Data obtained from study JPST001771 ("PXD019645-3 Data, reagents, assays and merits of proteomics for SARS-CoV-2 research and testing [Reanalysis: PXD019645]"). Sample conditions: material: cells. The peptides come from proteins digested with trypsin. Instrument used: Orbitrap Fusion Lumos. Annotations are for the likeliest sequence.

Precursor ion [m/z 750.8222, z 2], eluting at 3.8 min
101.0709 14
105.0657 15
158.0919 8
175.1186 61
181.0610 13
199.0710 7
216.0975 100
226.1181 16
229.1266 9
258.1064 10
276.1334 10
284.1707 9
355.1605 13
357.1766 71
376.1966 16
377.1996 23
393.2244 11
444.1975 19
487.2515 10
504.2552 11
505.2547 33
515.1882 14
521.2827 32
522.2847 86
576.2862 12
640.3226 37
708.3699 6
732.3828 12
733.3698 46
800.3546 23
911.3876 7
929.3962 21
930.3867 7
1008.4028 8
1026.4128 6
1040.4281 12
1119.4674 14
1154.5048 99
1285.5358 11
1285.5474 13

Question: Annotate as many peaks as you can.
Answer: {"101.0709": "imm(Q)", "199.0710": "b2-NH3", "216.0975": "b2", "284.1707": "y2", "355.1605": "internal PQE", "515.1882": "internal PQEC[Carbamidomethyl]", "640.3226": "y5", "800.3546": "y6", "911.3876": "y7-H2O", "929.3962": "y7", "1154.5048": "y9", "1285.5474": "y10"}

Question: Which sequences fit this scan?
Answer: SQMPQEC[Carbamidomethyl]PVC[Carbamidomethyl]HK - 0.99

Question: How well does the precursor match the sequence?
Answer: Error in ppm: -1.4 (calculated m/z 750.8232).

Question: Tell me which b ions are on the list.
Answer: b2.

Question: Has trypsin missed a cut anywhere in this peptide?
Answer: None.

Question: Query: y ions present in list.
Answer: y2, y5, y6, y7, y9 and y10.